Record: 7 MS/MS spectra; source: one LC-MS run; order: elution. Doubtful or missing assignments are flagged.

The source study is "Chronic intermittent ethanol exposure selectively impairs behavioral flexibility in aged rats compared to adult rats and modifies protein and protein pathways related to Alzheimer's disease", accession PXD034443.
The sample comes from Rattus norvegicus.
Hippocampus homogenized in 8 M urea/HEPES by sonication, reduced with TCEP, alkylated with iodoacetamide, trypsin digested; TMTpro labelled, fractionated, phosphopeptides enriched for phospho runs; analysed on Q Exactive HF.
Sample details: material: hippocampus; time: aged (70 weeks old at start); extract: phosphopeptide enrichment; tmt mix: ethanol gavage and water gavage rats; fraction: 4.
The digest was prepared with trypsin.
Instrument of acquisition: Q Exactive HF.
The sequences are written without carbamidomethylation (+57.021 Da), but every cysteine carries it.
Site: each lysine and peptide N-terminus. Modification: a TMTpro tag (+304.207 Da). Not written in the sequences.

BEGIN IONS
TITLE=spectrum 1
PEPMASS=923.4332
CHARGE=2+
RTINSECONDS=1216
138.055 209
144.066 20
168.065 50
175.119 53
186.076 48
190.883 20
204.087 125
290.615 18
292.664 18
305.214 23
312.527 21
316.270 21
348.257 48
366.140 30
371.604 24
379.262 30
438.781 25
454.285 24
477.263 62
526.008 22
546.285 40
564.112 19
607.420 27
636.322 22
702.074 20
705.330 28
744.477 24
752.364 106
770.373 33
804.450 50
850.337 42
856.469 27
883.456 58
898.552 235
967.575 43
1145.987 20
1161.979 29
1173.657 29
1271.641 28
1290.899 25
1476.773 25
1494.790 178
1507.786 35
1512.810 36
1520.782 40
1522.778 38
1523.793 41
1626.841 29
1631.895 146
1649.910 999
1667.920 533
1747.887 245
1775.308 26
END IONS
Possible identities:
- GDS[Phospho]HS[Phospho]PGHKR [90%]
Chemical formula: C59[13C]14H120N20[15N]4O27P2
Precursor error: -3.4 ppm
Matched intensity: 14%
Measured neutral mass: 1844.852 Da
Order not fixed by the main ion series: G1-D2, S3-S5, P6-G7
Assignments: 898.552: y5, 477.263: b2, 175.119: y1, 967.575: y6-H3PO4, 850.337: b5-H3PO4, 546.285: b3-H3PO4, 1271.641: y8-H3PO4, 607.420: y2, 744.477: y3, 305.214: cleaved tag, 636.322: y8-H3PO4^2+

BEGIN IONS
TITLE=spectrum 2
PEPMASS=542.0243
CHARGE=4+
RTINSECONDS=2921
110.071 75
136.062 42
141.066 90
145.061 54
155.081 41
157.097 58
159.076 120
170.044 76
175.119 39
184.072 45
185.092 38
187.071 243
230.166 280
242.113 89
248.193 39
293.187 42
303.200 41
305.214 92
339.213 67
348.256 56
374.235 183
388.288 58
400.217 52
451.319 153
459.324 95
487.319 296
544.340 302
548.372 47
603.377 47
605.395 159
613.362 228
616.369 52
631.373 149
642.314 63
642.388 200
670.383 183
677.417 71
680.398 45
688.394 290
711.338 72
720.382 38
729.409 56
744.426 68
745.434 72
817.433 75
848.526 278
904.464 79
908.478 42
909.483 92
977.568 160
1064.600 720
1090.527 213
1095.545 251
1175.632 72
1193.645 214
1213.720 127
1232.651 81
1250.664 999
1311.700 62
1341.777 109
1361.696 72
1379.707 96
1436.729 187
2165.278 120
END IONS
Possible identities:
- S[Phospho]LGSGEGESESRPGK [99%]
Chemical formula: C74[13C]14H148N21[15N]4O35P
Precursor error: +1.0 ppm
Matched intensity: 61%
Measured neutral mass: 2164.068 Da
Order not fixed by the main ion series: S1-G3, S11-R12, P13-G14
Assignments: 1250.664: y9, 1064.600: y7, 544.340: b3-H3PO4, 487.319: b2-H3PO4, 688.394: b5-H3PO4, 848.526: y5, 187.071: internal-GE, 1193.645: y8, 1090.527: b9-H3PO4, 1436.729: y11, 977.568: y6, 605.395: y3, 451.319: y1, 631.373: b4-H3PO4, 159.076: internal-GE-CO, 1379.707: y10, 305.214: cleaved tag, 1232.651: y9-H2O, 817.433: b6-H3PO4, 711.338: b4-H2O, 1175.632: y8-H2O, 1361.696: y10-H2O, 642.314: b3, 145.061: internal-GS, 303.200: y3^2+, 155.081: internal-PG

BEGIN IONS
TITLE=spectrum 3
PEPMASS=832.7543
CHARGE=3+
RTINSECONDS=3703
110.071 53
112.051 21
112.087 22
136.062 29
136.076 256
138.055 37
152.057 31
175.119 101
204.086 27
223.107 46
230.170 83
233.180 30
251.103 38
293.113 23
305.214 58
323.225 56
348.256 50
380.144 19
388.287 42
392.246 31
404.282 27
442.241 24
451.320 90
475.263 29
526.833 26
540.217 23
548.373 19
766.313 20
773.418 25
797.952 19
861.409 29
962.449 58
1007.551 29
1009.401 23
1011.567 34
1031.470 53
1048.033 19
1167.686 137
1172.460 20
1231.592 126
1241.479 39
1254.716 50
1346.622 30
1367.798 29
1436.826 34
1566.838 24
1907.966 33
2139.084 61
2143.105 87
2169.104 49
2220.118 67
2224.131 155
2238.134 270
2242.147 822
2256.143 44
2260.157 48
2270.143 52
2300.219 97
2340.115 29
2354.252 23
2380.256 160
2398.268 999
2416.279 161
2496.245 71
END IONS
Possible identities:
- SVKEDSLS[Phospho]TGAEENSVR [98%]
Chemical formula: C88[13C]14H173N24[15N]4O41P
Precursor error: +0.4 ppm
Matched intensity: 18%
Measured neutral mass: 2495.241 Da
Order not fixed by the main ion series: V2-E4, G10-E13, N14-V16
Assignments: 1167.686: b5, 1231.592: y12-H3PO4, 175.119: y1, 2496.245: parent, 962.449: y9, 305.214: cleaved tag, 1031.470: y10-H3PO4, 1254.716: b6, 1436.826: b8-H3PO4, 1907.966: y15-H3PO4, 392.246: b1, 1346.622: y13-H3PO4, 1367.798: b7, 475.263: y4, 861.409: y8, 526.833: b4^2+, 112.087: immonium R-NH3, 797.952: b10-H3PO4^2+

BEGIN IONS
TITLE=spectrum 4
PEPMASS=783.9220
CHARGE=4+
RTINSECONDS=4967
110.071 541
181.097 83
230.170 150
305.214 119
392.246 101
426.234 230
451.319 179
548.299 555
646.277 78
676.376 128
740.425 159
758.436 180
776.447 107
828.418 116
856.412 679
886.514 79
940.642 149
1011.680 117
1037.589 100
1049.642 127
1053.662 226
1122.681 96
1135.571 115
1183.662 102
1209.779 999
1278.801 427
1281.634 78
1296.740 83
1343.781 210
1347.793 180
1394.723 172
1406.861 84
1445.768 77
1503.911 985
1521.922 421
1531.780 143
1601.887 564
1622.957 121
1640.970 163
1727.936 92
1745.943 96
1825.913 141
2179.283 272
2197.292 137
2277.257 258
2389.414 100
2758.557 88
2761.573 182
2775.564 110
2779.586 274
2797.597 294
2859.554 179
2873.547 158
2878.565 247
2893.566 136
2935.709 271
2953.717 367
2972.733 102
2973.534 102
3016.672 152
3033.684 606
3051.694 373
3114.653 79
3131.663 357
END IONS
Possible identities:
- SSS[Phospho]PLPTVQLHPQS[Phospho]PTAGKK [80%]
- SS[Phospho]SPLPTVQLHPQS[Phospho]PTAGKK [20%]
The doubt is over which residue is modified.
Measured neutral mass: 3131.659 Da
Assignments under the best match: 1209.779: y6, 1503.911: y9-H3PO4, 856.412: b5, 1601.887: y9, 548.299: b3-H3PO4, 110.071: immonium H, 1278.801: y7-H3PO4, 2179.283: y15-H3PO4, 2277.257: y15, 426.234: internal-PTVQ, 758.436: b5-H3PO4, 451.319: y1, 1394.723: b10, 1640.970: y10-H3PO4, 940.642: y3, 1531.780: b11, 1825.913: b14-H3PO4, 676.376: internal-PTVQLH, 305.214: cleaved tag, 1011.680: y4, 828.418: a5, 1135.571: b8-H2O, 1183.662: b9-H3PO4, 392.246: b1, 2389.414: y17-H3PO4, 1406.861: y8-H3PO4, 1296.740: b10-H3PO4, 646.277: b3, 1281.634: b9

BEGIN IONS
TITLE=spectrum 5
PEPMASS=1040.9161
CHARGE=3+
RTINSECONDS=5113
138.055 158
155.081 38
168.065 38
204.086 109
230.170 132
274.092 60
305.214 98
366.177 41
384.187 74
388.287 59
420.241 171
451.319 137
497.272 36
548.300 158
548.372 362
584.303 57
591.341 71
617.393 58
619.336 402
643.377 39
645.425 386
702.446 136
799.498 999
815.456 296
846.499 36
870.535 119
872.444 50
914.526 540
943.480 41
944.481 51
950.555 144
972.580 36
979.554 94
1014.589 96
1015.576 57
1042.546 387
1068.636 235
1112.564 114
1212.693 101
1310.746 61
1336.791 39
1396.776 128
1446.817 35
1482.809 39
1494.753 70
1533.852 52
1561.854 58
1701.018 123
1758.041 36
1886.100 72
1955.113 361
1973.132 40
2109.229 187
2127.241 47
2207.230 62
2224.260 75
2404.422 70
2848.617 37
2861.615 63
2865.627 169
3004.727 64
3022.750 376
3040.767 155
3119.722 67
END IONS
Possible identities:
- DQAPVVPGSLKGQS[Phospho]PTAPGPPK [98%]
Chemical formula: C118[13C]21H230N29[15N]6O42P
Precursor error: +2.0 ppm
Matched intensity: 58%
Measured neutral mass: 3119.726 Da
Order not fixed by the main ion series: P4-V5, P7-K11, P15-T16
Assignments: 799.498: y5, 914.526: b6, 619.336: b3, 645.425: y3, 548.372: y2, 1955.113: b14-H3PO4, 815.456: b5, 1068.636: y8, 2109.229: y16-H3PO4, 420.241: b1, 548.300: b2, 451.319: y1, 702.446: y4, 1701.018: b11, 870.535: y6, 305.214: cleaved tag, 2224.260: b17-H3PO4, 1886.100: b13, 591.341: a3, 2404.422: y19-H3PO4, 155.081: internal-PG, 1758.041: b12

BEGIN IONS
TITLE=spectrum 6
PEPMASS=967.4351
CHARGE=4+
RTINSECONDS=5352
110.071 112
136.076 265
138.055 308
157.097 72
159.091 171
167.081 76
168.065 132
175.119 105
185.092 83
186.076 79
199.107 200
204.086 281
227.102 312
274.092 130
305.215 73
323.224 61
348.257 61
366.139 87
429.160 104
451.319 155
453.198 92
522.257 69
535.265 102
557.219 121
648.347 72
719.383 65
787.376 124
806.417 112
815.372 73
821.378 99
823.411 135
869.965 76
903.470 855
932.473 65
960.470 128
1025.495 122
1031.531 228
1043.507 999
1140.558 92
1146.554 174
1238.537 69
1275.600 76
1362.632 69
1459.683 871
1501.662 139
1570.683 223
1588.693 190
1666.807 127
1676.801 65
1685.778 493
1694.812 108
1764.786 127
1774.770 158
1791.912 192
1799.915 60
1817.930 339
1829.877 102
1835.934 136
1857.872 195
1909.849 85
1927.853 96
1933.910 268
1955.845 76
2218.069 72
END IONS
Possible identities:
- GTSGSEHT[Phospho]PPPSSWYPEPEPSEDQPSALTVCR [98%]
Chemical formula: C157[13C]7H246N41[15N]2O61PS
Precursor error: +0.3 ppm
Matched intensity: 67%
Measured neutral mass: 3865.711 Da
Order not fixed by the main ion series: G1-E6, T8-P9, P10-Y15, P16-E17, P18-E19, T29-C31
Assignments: 1043.507: b8-H3PO4, 1459.683: y13, 903.470: y8, 1685.778: y15, 227.102: internal-PE, 136.076: immonium Y, 1031.531: y9, 199.107: internal-PE-CO, 1857.872: b15-H3PO4, 1588.693: b13-H2O, 1146.554: y10, 159.091: immonium W, 1774.770: b14-H2O, 1501.662: b12-H2O, 823.411: b6, 960.470: b7, 557.219: internal-PSEDQ, 110.071: immonium H, 806.417: y7, 1694.812: b14-H3PO4, 175.119: y1, 429.160: internal-PSED, 535.265: y4, 1927.853: a15, 1140.558: b9-H3PO4, 453.198: internal-PEPE, 185.092: internal-PS, 167.081: internal-PS-H2O, 1275.600: y11, 1955.845: b15, 305.215: cleaved tag, 157.097: internal-PS-CO, 648.347: y5, 1238.537: b9, 522.257: b8-H3PO4^2+, 1362.632: y12, 932.473: a7, 719.383: y6

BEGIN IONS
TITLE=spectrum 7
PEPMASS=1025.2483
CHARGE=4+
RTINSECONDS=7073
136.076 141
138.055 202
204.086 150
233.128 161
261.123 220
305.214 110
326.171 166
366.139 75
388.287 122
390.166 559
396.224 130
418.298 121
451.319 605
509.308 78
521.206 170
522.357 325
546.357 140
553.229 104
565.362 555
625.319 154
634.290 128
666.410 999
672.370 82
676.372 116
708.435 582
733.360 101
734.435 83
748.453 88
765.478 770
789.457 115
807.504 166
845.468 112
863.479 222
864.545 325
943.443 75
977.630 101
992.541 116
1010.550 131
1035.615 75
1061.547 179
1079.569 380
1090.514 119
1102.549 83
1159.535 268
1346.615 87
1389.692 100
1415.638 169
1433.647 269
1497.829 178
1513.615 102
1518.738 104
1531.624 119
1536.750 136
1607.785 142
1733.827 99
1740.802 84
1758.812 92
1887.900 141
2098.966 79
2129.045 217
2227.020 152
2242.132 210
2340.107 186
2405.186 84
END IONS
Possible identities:
- LQSTEFS[Phospho]PSGSEAGS[Phospho]PGLQIYPYEMLVVTNK [80%]
- LQS[Phospho]TEFSPSGSEAGS[Phospho]PGLQIYPYEMLVVTNK [10%]
The doubt is over which residue is modified.
Measured neutral mass: 4096.964 Da
Assignments under the best match: 666.410: y3, 765.478: y4, 451.319: y1, 390.166: internal-PYE, 565.362: y2, 1079.569: b7-H3PO4, 864.545: y5, 1159.535: b7-H2O, 863.479: b5, 261.123: internal-YP, 2340.107: b20-H3PO4, 1497.829: y10, 521.206: internal-PYEM, 233.128: internal-YP-CO, 2227.020: b19-H3PO4, 1607.785: b13-H3PO4, 136.076: immonium Y, 546.357: b2, 1536.750: b12-H3PO4, 1010.550: b6, 396.224: internal-PGLQ, 634.290: internal-PYEML, 418.298: b1, 992.541: b6-H2O, 845.468: b5-H2O, 305.214: cleaved tag, 553.229: internal-YPYE, 733.360: internal-PYEMLV, 977.630: y6, 748.453: y4-NH3, 734.435: b4, 672.370: internal-PGLQIY, 2098.966: b18-H3PO4, 509.308: internal-PGLQI